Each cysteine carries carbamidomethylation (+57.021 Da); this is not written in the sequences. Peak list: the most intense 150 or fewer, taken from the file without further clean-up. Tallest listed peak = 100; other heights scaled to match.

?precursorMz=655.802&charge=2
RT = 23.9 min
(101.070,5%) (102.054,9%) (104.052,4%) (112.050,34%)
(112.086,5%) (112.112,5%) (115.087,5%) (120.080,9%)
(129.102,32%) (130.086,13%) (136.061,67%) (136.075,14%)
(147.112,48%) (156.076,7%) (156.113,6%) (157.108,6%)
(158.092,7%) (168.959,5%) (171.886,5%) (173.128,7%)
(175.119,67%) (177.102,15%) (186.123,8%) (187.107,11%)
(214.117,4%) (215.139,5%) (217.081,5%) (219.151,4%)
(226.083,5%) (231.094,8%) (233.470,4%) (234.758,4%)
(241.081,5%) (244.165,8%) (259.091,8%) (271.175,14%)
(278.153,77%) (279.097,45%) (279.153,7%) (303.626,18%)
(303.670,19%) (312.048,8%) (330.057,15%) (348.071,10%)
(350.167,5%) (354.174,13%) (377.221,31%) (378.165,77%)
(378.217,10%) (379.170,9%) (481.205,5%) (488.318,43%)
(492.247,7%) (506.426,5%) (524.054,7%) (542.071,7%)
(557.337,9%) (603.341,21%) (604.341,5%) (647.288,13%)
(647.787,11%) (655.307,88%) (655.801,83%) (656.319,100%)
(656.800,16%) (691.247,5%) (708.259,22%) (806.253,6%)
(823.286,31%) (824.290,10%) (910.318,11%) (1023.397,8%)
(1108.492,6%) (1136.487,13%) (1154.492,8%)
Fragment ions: precursor^2+ at 655.801, y1 at 175.119, y4 at 488.318, b7 at 823.286, b6 at 708.259, y5 at 603.341, y2-NH3 at 271.175, b10 at 1136.487, precursor-NH3^2+ at 647.288, b8 at 910.318, precursor-NH3^2+ M+1 at 647.787, b7 M+1 at 824.290, imm. E at 102.054, b9 at 1023.397, y10 at 1154.492, y1-NH3 at 158.092, b7-NH3 at 806.253, a10 at 1108.492, y1-H2O at 157.108, imm. R-NH3 at 112.086, y5 M+1 at 604.341, imm. M at 104.052
First choice: RM[Dioxidation]GESDDSILR - strong, 85%; else other - very weak, 15%
PTMs: dioxidation on M2; Calculated mass: 1309.5932 Da; Backbone bonds with an ion: 6 of 10; Protein match: Small ribosomal subunit protein eS21 (RPS21, P63220); Organism: Homo sapiens; Residues whose order the peaks leave open: M2-D6

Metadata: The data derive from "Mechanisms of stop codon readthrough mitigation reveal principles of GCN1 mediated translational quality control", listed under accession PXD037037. The study's record names Caenorhabditis elegans and Homo sapiens. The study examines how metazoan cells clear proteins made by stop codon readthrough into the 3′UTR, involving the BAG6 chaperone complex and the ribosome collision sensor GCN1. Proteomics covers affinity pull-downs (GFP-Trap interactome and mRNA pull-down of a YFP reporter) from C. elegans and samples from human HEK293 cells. Proteolysis was carried out with trypsin. Instrument: Q Exactive HF, HCD.